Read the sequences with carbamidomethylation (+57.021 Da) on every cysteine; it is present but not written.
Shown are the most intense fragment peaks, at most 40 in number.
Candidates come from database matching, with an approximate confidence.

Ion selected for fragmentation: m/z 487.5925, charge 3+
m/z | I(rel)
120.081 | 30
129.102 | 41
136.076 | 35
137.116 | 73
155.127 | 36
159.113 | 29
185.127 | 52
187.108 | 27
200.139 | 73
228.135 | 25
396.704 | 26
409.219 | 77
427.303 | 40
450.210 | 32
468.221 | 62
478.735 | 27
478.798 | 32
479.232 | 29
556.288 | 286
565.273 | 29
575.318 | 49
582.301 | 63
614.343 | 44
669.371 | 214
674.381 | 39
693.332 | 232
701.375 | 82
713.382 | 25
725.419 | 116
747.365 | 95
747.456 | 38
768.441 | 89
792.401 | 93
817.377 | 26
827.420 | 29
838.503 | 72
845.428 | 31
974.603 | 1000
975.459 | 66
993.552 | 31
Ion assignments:
y1 185.127
y3 409.219
y4 556.288
y5 669.371
y6 768.441
y8 993.552
b5 468.221
b6 565.273
b7 693.332
b8 792.401
b8++ 396.704
b5-H2O 450.210
Imm-F 120.081
Peptide call: ASHTAPQVLFSHR(+10)
Certainty: near certain
Other contenders: n/a
PTMs: a heavy SILAC label on R13
Formula: C58[13C]6H99N17[15N]4O18
Monoisotopic mass: 1459.7560 Da
Precursor mass error: -0.2 ppm
Species: Homo sapiens
Observed mass: 1459.756 Da
Residues the ladder does not order: A1-A5, S11-H12

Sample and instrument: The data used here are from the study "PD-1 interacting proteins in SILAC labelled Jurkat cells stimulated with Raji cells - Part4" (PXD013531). The specimen is from Homo sapiens. Recorded for this sample: strain: Jurkat T cells with heavy-labelled Raji B cells; material: PD-1-OST affinity-purified complexes from cell lysate; extract: Strep-Tactin affinity purification. Proteolytic enzyme: trypsin. The mass spectrometer used for acquisition was Orbitrap Fusion Lumos. These are deconvoluted peaks, so an ion of higher charge, the precursor included, can appear at its 1+ m/z.